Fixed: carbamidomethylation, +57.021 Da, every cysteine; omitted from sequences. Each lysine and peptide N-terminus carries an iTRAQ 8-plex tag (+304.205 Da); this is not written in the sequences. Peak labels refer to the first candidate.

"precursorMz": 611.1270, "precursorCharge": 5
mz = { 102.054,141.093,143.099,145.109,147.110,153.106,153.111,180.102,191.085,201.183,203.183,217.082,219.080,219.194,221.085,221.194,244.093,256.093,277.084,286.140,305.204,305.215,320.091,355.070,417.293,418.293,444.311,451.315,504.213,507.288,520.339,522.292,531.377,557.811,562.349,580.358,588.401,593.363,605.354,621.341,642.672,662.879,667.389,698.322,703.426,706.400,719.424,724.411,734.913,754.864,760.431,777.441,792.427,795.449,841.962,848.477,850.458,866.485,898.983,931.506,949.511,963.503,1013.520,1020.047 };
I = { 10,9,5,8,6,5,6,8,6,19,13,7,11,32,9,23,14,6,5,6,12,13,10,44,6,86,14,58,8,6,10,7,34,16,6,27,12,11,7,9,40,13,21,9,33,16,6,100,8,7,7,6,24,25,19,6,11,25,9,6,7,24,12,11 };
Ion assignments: 102.054 is E immonium, 191.085 is internal M[Oxidation]A-CO, 217.082 is internal SE, 219.080 is internal M[Oxidation]A, 244.093 is internal NE, 277.084 is internal M[Oxidation]E, 286.140 is internal IGD, 305.215 is intact tag, 320.091 is internal GDM[Oxidation], 418.293 is b1, 451.315 is y1, 504.213 is internal NELM[Oxidation], 531.377 is b2, 562.349 is y2-H2O, 580.358 is y2, 588.401 is b3, 605.354 is internal GKD, 667.389 is y3, 703.426 is b4, 706.400 is y4-H2O, 724.411 is y4, 734.913 is b8^2, 777.441 is y5-H2O, 792.427 is b9^2, 795.449 is y5, 841.962 is b10^2, 848.477 is y6-H2O, 850.458 is b5, 866.485 is y6, 898.983 is b11^2, 949.511 is y7-CH4SO, 963.503 is b12^2, 1013.520 is y7, 1020.047 is b13^2
Leading candidate: LIGDM[Oxidation]EGKDVNELM[Oxidation]AAGSEK [firm]
Mods: oxidation on M5 and oxidation on M14
Formula: C108[13C]21H219N32[15N]3O44S2
Calculated monoisotopic mass: 3050.6032 Da
Mass error: -1.5 ppm
Matched intensity: 65%
Order not fixed by the main ion series: E6-K8

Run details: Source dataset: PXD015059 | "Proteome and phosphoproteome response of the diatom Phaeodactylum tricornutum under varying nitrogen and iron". The biological material was derived from Phaeodactylum tricornutum. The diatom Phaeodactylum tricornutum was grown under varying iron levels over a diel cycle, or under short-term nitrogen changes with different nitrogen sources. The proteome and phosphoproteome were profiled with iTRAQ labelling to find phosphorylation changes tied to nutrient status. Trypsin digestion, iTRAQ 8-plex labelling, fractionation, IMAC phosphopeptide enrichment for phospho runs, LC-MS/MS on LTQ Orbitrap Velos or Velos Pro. MS used: LTQ Orbitrap Velos.